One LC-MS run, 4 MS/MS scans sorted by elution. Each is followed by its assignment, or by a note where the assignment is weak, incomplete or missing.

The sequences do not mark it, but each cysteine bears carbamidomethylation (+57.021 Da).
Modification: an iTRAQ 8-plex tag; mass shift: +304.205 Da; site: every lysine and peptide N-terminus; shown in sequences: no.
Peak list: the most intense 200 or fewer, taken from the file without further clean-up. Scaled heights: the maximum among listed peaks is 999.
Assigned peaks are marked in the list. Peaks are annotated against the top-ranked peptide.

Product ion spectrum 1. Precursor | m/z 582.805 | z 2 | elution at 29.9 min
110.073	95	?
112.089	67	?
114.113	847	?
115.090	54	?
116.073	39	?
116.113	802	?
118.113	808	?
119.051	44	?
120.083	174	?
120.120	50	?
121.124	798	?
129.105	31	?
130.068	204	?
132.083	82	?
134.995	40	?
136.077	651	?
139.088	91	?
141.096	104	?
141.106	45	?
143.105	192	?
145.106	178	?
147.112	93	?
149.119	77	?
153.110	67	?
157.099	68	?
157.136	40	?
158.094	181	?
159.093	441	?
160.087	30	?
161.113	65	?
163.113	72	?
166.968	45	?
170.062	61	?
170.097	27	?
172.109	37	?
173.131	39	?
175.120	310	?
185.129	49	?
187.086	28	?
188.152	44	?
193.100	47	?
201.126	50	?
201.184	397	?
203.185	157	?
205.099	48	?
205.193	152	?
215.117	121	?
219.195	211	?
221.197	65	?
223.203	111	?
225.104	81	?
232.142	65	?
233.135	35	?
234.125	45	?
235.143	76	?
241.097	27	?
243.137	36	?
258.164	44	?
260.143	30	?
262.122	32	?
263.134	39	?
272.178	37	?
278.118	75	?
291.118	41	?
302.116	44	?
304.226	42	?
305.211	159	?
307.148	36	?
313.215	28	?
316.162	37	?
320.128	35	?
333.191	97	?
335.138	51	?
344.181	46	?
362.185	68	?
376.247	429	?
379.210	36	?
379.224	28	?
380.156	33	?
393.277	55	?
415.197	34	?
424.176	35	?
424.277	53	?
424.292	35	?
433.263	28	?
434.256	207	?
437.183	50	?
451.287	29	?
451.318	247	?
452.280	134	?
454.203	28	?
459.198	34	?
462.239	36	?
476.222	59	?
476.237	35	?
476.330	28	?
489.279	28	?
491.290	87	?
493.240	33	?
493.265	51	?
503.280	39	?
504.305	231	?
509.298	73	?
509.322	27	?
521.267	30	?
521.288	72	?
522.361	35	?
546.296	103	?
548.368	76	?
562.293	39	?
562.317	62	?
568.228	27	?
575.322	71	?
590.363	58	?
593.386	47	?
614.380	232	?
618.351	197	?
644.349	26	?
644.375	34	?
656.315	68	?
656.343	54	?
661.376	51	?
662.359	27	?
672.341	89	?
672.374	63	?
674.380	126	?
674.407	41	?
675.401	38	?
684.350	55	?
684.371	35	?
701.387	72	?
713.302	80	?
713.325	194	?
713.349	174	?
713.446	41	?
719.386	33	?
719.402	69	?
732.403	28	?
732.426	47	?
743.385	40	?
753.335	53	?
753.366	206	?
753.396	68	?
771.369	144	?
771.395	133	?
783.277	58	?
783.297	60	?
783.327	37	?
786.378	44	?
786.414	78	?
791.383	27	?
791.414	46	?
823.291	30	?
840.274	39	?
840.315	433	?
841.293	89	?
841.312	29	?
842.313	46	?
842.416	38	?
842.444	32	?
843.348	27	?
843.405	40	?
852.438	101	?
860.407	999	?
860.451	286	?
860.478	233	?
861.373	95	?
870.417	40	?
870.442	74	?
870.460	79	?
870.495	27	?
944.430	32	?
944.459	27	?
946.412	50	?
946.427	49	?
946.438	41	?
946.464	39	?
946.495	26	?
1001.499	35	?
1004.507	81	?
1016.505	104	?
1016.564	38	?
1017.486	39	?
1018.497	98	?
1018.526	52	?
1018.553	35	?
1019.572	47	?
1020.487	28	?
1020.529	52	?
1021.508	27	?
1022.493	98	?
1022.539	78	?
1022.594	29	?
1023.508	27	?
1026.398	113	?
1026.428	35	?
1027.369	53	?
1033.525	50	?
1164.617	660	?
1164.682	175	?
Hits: unidentified

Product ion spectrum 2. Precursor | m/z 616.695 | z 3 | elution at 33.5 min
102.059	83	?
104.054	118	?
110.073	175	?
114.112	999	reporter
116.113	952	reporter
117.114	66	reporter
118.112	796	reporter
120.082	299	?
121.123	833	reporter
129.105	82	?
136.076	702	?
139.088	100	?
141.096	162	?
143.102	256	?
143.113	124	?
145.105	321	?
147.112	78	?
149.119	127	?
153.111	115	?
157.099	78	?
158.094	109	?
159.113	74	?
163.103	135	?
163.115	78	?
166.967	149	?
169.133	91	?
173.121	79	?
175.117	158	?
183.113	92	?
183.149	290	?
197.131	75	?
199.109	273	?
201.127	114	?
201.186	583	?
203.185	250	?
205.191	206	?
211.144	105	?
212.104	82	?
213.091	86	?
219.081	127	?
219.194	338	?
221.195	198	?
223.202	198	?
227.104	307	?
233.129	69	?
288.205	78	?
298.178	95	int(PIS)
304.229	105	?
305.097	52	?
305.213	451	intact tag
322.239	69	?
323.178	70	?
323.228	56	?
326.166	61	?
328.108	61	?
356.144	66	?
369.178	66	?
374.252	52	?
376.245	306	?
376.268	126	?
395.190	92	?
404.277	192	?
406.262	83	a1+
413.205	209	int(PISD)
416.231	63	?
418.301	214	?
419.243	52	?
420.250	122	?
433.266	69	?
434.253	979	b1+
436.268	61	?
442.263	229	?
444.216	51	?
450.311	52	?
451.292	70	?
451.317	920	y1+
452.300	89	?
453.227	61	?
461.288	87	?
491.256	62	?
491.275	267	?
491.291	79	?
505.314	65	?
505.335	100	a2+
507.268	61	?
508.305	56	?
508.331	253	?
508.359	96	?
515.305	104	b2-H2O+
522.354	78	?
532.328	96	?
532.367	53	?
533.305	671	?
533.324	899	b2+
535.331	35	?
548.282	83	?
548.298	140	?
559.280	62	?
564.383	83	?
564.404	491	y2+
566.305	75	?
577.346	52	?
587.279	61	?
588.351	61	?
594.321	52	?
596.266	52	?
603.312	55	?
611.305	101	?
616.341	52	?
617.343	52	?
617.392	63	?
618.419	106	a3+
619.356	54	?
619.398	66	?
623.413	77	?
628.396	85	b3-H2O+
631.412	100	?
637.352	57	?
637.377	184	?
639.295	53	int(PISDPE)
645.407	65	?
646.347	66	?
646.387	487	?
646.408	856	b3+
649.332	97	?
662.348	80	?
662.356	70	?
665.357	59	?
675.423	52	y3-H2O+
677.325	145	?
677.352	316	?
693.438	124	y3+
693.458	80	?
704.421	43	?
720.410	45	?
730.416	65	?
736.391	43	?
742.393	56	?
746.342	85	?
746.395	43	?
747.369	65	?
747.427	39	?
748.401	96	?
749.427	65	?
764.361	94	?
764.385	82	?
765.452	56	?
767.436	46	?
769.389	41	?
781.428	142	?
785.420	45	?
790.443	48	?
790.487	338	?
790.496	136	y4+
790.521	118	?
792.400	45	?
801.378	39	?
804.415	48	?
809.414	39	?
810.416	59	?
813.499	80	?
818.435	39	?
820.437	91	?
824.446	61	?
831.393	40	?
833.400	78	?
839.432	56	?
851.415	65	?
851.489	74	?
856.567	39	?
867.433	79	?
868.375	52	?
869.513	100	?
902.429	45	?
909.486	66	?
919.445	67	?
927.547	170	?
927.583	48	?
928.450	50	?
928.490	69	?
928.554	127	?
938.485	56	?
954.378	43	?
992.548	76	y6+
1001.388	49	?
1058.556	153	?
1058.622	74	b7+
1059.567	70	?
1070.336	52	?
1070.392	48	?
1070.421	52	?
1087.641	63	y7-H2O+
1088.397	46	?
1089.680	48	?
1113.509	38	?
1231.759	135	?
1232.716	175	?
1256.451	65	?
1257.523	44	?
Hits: {"EVIPISDPELK": "probable, 90%"}
Modified residues: only the fixed ones | Intensity explained: 33% | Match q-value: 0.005 | Organism: Felis catus

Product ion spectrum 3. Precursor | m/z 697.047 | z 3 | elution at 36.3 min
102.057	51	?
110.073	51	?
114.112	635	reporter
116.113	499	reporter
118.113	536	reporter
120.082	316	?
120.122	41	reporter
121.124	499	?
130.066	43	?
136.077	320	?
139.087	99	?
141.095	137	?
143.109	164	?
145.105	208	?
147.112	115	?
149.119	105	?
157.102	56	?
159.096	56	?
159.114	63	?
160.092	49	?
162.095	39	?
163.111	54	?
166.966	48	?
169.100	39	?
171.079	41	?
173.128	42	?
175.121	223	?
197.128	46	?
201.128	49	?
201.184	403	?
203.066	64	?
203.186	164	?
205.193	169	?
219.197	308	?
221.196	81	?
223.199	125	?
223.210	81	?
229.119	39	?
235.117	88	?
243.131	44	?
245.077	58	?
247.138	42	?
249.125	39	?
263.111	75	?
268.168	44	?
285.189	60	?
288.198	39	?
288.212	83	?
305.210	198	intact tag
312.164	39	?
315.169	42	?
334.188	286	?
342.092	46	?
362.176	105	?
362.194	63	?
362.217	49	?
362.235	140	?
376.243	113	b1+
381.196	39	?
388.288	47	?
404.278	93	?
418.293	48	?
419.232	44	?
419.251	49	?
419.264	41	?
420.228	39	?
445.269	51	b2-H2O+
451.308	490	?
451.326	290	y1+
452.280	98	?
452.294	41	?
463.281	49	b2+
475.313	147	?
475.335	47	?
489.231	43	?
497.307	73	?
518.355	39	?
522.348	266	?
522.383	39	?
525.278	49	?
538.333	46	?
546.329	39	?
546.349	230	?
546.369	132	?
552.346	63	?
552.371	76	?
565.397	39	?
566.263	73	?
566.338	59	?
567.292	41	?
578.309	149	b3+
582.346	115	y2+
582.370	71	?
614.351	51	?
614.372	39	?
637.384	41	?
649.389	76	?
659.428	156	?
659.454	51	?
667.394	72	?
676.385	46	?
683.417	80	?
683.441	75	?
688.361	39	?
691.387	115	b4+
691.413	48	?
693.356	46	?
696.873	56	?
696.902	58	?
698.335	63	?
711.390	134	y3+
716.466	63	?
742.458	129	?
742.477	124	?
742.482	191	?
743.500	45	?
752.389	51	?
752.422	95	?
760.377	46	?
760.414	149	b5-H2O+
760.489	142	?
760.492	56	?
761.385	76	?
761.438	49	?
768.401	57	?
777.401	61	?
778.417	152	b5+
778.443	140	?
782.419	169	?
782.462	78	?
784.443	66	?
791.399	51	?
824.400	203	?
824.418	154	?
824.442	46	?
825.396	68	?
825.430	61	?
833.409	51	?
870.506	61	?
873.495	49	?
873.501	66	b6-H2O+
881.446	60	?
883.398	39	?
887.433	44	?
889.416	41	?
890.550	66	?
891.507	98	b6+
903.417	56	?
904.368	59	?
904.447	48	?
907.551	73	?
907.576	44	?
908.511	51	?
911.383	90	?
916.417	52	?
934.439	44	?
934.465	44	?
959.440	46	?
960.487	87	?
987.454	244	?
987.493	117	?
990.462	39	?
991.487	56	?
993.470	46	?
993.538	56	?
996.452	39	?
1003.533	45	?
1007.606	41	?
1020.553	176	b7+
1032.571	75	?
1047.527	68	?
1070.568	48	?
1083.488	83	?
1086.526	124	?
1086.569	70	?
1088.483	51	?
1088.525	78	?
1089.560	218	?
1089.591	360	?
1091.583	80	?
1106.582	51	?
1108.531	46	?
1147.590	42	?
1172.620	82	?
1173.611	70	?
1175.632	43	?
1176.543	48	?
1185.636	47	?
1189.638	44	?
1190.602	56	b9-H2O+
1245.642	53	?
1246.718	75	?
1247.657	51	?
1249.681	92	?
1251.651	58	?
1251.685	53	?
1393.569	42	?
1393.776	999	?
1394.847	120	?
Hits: {"ASDLSLETSVAEMK": "probable, 90%"}
Modified residues: only the fixed ones | Intensity explained: 18% | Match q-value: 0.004 | Organism: Felis catus

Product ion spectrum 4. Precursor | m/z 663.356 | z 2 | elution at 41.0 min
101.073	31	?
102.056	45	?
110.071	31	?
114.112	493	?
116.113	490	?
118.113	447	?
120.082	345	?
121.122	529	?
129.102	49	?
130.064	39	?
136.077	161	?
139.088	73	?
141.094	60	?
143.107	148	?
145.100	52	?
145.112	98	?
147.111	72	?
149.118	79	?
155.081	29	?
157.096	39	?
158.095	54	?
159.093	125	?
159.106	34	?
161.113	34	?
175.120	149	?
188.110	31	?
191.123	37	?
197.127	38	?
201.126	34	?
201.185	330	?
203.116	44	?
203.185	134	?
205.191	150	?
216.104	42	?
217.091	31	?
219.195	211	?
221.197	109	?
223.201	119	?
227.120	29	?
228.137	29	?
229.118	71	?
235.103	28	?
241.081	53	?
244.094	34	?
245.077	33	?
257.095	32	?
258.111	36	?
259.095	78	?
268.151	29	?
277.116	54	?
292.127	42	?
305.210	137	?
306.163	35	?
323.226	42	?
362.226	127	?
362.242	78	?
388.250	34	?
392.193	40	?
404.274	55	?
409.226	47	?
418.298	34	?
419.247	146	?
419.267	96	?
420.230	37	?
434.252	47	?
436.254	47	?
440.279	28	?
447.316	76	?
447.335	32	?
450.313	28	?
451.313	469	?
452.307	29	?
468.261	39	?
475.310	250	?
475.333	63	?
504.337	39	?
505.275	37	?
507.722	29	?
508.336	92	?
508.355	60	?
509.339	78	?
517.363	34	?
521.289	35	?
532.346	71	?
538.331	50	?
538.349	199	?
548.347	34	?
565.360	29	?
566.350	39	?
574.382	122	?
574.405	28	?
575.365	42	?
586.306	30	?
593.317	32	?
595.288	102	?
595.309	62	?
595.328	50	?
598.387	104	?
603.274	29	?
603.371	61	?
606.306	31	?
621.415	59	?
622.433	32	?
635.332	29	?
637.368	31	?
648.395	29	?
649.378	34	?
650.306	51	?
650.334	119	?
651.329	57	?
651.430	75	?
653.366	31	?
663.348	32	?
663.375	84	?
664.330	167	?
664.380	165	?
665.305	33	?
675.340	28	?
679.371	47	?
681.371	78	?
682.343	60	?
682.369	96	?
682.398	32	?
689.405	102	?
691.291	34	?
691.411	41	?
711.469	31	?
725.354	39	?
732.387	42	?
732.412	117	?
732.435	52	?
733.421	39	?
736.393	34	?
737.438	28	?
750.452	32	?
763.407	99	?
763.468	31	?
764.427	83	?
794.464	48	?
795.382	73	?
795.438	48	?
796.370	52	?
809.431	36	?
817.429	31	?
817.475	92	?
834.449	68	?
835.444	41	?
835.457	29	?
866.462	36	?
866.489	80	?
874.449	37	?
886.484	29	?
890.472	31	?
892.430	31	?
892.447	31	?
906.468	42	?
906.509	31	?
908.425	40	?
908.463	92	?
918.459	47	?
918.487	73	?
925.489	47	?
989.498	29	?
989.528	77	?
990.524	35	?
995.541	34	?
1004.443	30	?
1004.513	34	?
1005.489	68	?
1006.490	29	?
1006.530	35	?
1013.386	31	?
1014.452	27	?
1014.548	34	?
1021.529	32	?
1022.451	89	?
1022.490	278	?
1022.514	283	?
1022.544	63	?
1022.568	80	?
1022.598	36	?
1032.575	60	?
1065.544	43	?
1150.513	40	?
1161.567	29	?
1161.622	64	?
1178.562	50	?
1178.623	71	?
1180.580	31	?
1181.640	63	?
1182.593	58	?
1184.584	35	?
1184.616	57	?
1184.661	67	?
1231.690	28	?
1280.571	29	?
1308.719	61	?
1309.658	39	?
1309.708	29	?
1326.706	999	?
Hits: no confident match

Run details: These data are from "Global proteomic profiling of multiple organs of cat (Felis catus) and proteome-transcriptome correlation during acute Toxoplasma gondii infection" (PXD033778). Material from Felis catus was analysed. Protease: trypsin. These spectra were measured on TripleTOF 5600.